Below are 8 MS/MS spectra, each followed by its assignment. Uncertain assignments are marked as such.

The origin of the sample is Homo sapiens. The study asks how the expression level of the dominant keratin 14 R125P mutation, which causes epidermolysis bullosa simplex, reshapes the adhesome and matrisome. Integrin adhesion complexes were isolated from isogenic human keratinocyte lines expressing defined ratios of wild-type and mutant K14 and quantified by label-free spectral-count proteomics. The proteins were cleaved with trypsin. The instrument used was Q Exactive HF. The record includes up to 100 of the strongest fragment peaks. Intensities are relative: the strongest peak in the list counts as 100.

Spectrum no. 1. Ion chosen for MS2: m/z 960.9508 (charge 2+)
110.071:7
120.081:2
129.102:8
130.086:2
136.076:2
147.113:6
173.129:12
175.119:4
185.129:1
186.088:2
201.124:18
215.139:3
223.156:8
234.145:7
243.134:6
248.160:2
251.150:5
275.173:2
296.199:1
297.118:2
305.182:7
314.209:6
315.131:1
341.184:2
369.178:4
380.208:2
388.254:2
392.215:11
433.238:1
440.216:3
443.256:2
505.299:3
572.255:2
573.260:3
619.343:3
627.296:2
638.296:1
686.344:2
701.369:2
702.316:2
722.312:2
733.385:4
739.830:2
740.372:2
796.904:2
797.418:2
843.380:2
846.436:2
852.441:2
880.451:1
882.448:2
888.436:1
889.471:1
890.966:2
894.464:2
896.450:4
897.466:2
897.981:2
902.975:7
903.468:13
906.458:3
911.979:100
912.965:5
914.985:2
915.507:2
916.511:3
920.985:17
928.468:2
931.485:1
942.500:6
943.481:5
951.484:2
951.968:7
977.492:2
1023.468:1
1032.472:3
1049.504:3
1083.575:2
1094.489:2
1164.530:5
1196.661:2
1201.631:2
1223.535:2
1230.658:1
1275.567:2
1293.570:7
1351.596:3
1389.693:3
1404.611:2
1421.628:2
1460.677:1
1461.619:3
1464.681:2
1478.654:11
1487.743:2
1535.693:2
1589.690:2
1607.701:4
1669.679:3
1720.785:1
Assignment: SLLEGQEDH(ox)YNNLSASK
Match confidence: good
Alternatives: -
Peaks accounted for: 147.113 -> y1 | 234.145 -> y2 | 305.182 -> y3 | 392.215 -> y4 | 505.299 -> y5 | 619.343 -> y6 | 733.385 -> y7 | 896.450 -> y8 | 1049.504 -> y9 | 1164.530 -> y10 | 1293.570 -> y11 | 1421.628 -> y12 | 1478.654 -> y13 | 739.830 -> y13++ | 1607.701 -> y14 | 1720.785 -> y15 | 201.124 -> b2 | 314.209 -> b3 | 129.102 -> y1-H2O | 130.086 -> y1-NH3 | 440.216 -> y8-NH3++ | 1032.472 -> y9-NH3 | 1275.567 -> y11-H2O | 1404.611 -> y12-NH3 | 702.316 -> y12-H2O++ | 1461.619 -> y13-NH3 | 1589.690 -> y14-H2O | 296.199 -> b3-H2O | 173.129 -> a2 | 297.118 -> int EGQ-H2O | 315.131 -> int EGQ | 110.071 -> imm(H) | 136.076 -> imm(Y)

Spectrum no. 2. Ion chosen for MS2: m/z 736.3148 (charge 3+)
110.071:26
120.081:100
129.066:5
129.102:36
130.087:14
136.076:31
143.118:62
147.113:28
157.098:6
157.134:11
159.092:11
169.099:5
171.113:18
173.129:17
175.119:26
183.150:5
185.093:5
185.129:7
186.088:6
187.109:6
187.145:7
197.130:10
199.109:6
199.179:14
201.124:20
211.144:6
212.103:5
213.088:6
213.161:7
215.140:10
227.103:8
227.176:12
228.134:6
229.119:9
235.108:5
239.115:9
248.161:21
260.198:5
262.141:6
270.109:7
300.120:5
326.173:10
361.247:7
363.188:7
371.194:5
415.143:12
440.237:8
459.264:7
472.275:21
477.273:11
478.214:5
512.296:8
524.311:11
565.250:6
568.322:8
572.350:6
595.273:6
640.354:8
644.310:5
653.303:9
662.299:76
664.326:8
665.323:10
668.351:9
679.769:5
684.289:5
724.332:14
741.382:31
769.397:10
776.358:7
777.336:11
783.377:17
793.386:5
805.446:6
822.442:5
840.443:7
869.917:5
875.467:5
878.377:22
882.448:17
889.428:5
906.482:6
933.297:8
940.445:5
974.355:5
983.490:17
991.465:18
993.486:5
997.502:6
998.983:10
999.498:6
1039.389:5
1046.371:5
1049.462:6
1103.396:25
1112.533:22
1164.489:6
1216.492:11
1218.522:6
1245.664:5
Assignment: GLFDEEM(ox)NEILTDPSDDTK plus a sodium ion in place of a proton (+21.982 Da), site not determined
Match confidence: good
Alternatives: -
Peaks accounted for: 147.113 -> y1 | 248.161 -> y2 | 363.188 -> y3 | 478.214 -> y4 | 565.250 -> y5 | 662.299 -> y6 | 777.336 -> y7 | 878.377 -> y8 | 991.465 -> y9 | 171.113 -> b2 | 974.355 -> b8 | 1103.396 -> b9 | 1216.492 -> b10 | 129.102 -> y1-H2O | 130.087 -> y1-NH3 | 665.323 -> y12-H2O++ | 143.118 -> a2 | 300.120 -> int DPS | 120.081 -> imm(F)

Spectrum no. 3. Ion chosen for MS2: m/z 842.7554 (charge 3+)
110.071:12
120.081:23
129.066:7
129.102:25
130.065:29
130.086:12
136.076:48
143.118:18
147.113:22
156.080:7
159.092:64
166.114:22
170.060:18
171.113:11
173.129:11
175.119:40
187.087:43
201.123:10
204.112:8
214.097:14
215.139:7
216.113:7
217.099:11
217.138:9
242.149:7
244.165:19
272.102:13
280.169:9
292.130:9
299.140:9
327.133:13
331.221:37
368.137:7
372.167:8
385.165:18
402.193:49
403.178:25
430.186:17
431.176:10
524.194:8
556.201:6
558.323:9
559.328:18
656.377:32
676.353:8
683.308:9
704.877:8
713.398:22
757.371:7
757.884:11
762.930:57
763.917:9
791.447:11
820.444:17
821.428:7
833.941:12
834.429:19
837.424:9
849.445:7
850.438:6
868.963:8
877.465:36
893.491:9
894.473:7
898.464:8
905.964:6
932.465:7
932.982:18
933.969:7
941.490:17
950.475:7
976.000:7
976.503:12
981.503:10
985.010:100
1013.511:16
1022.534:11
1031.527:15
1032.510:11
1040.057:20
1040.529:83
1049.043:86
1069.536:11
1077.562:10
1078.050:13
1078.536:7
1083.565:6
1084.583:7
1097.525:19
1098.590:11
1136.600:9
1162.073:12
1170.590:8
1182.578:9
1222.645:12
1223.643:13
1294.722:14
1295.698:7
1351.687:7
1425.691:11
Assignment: unknown

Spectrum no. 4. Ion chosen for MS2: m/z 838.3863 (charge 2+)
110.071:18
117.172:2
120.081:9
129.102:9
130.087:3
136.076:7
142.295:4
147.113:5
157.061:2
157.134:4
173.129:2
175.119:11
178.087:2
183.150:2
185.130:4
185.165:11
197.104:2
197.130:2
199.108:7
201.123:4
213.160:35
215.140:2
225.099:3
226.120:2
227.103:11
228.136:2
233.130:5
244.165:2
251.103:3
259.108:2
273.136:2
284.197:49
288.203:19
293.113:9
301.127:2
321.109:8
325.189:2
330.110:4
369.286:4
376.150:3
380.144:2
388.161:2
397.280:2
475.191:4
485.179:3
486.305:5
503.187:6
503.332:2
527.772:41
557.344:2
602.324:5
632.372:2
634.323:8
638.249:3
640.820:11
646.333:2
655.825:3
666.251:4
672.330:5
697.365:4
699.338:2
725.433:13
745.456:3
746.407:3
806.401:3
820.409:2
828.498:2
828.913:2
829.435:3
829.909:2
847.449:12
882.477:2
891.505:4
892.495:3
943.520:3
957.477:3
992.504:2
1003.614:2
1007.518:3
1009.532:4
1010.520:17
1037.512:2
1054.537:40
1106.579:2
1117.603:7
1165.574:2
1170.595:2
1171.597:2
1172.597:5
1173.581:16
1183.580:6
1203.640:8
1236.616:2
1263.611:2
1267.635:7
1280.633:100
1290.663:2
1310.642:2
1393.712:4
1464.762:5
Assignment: DYSHYYTTIQ(deam)DLR
Match confidence: good
Alternatives: -
Peaks accounted for: 175.119 -> y1 | 288.203 -> y2 | 746.407 -> y6 | 847.449 -> y7 | 1010.520 -> y8 | 1173.581 -> y9 | 1310.642 -> y10 | 655.825 -> y10++ | 699.338 -> y11++ | 503.187 -> b4 | 666.251 -> b5 | 829.435 -> y7-H2O | 992.504 -> y8-H2O | 485.179 -> b4-H2O | 251.103 -> a2 | 475.191 -> a4 | 110.071 -> imm(H) | 136.076 -> imm(Y)

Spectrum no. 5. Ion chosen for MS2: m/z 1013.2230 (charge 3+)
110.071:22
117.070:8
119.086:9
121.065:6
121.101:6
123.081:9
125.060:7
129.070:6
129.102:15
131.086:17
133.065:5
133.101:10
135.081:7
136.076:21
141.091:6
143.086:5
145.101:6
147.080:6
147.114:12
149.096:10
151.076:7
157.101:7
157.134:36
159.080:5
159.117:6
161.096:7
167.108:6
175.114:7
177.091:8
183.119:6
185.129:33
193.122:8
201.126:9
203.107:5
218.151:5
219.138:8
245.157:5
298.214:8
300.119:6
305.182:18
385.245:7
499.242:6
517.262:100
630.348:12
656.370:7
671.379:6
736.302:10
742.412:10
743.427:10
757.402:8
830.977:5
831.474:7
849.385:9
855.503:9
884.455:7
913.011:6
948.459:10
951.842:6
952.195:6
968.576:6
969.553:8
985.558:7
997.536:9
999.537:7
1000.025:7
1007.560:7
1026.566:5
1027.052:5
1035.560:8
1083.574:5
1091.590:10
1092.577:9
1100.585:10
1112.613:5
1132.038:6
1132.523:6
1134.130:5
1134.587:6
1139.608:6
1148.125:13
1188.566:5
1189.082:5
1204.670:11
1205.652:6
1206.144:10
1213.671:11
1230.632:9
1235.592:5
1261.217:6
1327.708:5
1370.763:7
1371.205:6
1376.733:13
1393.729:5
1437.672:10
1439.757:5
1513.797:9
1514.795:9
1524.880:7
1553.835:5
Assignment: AIISNKDILATN(deam)GVIHYIDELLIPDSAK
Match confidence: fair
Alternatives: -
Peaks accounted for: 147.114 -> y1 | 218.151 -> y2 | 305.182 -> y3 | 517.262 -> y5 | 630.348 -> y6 | 743.427 -> y7 | 985.558 -> y9 | 1100.585 -> y10 | 1213.671 -> y11 | 1376.733 -> y12 | 1513.797 -> y13 | 757.402 -> y13++ | 1000.025 -> y18++ | 1035.560 -> y19++ | 1206.144 -> y22++ | 185.129 -> b2 | 298.214 -> b3 | 385.245 -> b4 | 742.412 -> b7 | 855.503 -> b8 | 968.576 -> b9 | 1524.880 -> b15 | 831.474 -> b16++ | 913.011 -> b17++ | 969.553 -> b18++ | 1027.052 -> b19++ | 1091.590 -> b20++ | 1148.125 -> b21++ | 1204.670 -> b22++ | 1261.217 -> b23++ | 129.102 -> y1-H2O | 201.126 -> y2-NH3 | 499.242 -> y5-H2O | 1083.574 -> y10-NH3 | 1139.608 -> b21-NH3++ | 157.134 -> a2 | 1007.560 -> parent-NH3+++ | 300.119 -> int PDS | 110.071 -> imm(H) | 136.076 -> imm(Y) | 1514.795 -> y13 M+1

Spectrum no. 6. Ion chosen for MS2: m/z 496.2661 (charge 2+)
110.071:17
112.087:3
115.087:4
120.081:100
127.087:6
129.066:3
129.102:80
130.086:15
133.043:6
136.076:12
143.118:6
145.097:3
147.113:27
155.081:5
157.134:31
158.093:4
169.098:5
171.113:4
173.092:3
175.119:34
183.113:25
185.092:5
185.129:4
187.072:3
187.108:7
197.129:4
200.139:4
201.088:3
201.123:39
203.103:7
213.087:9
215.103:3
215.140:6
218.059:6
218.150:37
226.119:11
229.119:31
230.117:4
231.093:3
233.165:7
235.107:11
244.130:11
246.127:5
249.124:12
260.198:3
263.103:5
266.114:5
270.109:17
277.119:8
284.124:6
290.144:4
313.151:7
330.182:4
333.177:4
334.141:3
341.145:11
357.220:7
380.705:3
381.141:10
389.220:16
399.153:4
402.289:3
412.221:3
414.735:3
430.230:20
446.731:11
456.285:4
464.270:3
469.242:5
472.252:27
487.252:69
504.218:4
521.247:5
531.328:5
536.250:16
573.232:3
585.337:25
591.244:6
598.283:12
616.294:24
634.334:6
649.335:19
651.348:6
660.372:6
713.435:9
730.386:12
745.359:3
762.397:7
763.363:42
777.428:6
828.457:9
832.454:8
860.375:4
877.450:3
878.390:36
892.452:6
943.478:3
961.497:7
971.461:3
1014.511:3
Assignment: VDKIM(ox)VDR
Match confidence: good
Alternatives: -
Peaks accounted for: 175.119 -> y1 | 290.144 -> y2 | 536.250 -> y4 | 649.335 -> y5 | 777.428 -> y6 | 892.452 -> y7 | 446.731 -> y7++ | 215.103 -> b2 | 456.285 -> b4 | 158.093 -> y1-NH3 | 472.252 -> y4-CH4SO | 585.337 -> y5-CH4SO | 713.435 -> y6-CH4SO | 380.705 -> y6-NH3++ | 828.457 -> y7-CH4SO | 414.735 -> y7-CH4SO++ | 187.108 -> a2 | 464.270 -> parent-CH4SO++ | 112.087 -> imm(R-NH3)

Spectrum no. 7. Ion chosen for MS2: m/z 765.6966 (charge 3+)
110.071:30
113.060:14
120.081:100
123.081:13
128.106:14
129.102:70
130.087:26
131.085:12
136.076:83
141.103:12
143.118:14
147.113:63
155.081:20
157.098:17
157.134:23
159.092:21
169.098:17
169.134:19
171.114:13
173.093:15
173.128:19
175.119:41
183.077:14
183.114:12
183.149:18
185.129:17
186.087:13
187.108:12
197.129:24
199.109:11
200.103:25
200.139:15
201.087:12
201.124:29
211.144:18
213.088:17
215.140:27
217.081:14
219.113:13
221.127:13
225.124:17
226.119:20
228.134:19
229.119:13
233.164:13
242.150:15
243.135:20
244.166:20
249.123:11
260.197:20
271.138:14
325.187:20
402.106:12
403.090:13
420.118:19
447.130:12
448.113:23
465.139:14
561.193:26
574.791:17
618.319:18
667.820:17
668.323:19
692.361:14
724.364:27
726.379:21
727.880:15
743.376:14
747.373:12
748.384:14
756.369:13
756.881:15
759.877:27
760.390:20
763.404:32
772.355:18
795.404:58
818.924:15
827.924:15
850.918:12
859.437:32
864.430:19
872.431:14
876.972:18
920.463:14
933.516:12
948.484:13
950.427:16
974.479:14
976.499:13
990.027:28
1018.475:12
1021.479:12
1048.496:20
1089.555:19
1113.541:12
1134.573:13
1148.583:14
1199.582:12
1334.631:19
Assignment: QC(triox)ANLQAAIADAEQRGEM(ox)ALK
Match confidence: good
Alternatives: -
Peaks accounted for: 147.113 -> y1 | 260.197 -> y2 | 948.484 -> y8 | 1148.583 -> y10 | 574.791 -> y10++ | 1334.631 -> y12 | 667.820 -> y12++ | 724.364 -> y13++ | 759.877 -> y14++ | 795.404 -> y15++ | 859.437 -> y16++ | 465.139 -> b4 | 129.102 -> y1-H2O | 130.087 -> y1-NH3 | 692.361 -> y13-CH4SO++ | 727.880 -> y14-CH4SO++ | 763.404 -> y15-CH4SO++ | 850.918 -> y16-NH3++ | 447.130 -> b4-H2O | 448.113 -> b4-NH3 | 561.193 -> b5-NH3 | 271.138 -> int QAA | 668.323 -> y12++ M+1

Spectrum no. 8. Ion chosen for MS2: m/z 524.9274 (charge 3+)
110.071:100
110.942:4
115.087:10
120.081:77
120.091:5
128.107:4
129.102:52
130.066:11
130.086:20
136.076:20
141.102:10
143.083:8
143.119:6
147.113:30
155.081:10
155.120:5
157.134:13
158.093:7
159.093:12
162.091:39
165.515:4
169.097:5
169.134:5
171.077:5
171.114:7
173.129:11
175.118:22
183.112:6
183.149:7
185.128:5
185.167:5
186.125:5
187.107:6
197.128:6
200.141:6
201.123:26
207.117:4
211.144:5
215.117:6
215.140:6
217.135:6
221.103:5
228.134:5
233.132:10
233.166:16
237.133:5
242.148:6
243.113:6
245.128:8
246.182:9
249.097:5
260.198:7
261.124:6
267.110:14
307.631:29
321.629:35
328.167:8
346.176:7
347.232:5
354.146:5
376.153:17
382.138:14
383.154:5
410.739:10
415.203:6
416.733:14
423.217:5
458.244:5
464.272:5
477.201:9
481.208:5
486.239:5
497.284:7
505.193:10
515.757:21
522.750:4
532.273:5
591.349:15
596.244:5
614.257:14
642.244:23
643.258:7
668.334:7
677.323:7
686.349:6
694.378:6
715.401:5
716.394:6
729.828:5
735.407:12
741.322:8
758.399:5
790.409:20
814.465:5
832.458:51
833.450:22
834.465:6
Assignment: (ac)-FADEHVPGSPFTVK
Match confidence: good
Alternatives: -
Peaks accounted for: 147.113 -> y1 | 246.182 -> y2 | 347.232 -> y3 | 591.349 -> y5 | 735.407 -> y7 | 832.458 -> y8 | 416.733 -> y8++ | 261.124 -> b2 | 376.153 -> b3 | 505.193 -> b4 | 642.244 -> b5 | 321.629 -> b5++ | 741.322 -> b6 | 129.102 -> y1-H2O | 130.086 -> y1-NH3 | 243.113 -> b2-H2O | 162.091 -> a1 | 233.132 -> a2 | 477.201 -> a4 | 614.257 -> a5 | 155.081 -> int PG | 169.134 -> int VP-CO | 173.129 -> int TV-CO | 183.112 -> int TV-H2O | 197.128 -> int VP | 201.123 -> int TV | 217.135 -> int PF-CO | 237.133 -> int HV | 245.128 -> int PF | 249.097 -> int EH-H2O | 267.110 -> int EH | 328.167 -> int PFT-H2O | 346.176 -> int PFT | 382.138 -> int DEH | 481.208 -> int DEHV | 110.071 -> imm(H) | 120.081 -> imm(F)